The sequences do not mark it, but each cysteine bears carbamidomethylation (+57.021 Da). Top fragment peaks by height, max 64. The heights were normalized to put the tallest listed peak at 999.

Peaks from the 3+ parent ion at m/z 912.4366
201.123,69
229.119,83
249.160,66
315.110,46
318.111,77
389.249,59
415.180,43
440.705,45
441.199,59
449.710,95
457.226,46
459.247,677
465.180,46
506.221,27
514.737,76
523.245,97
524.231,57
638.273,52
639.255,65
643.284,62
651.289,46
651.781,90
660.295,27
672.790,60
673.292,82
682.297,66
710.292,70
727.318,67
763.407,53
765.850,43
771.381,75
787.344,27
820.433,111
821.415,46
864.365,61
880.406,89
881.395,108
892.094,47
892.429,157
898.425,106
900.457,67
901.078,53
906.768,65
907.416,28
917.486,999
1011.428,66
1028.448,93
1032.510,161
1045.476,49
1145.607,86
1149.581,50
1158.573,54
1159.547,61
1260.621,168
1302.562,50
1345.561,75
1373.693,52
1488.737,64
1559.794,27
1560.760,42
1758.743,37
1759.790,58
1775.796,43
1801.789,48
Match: [Carbamyl]-QQFHDAKFMADIDLDPGCTLNKK
Confidence: 0.80
Could also be: QQFHDAK[Carbamyl]FMADIDLDPGCTLNKK, 0.20
Taxon: Homo sapiens
Fragment annotation (top candidate):
917.486  y8
459.247  y8²⁺
1260.621  y11
1032.510  y9
820.433  y7
881.395  b7-NH3
898.425  b7
523.245  b8²⁺
449.710  b7²⁺
1028.448  b8-NH3
880.406  b7-H2O
1145.607  y10
229.119  DI internal
673.292  b11-NH3²⁺
318.111  MAD internal
514.737  b8-NH3²⁺
1345.561  b11-NH3
771.381  y14-H2O²⁺
201.123  DI-CO internal
900.457  y8-NH3
906.768  parent-NH3³⁺
1488.737  y13
643.284  PGCTLN internal
672.790  b11-H2O²⁺
441.199  b7-NH3²⁺
389.249  y3
763.407  y6
1373.693  y12
1045.476  b8
1801.789  b15-NH3
315.110  PGC internal
457.226  DIDL internal
465.180  FMAD internal
440.705  b7-H2O²⁺
415.180  ADID internal
787.344  b13-NH3²⁺

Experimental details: Sample species: Homo sapiens. Conditions of this sample: strain: LoVo. The digesting enzyme was trypsin. Fragmented using HCD.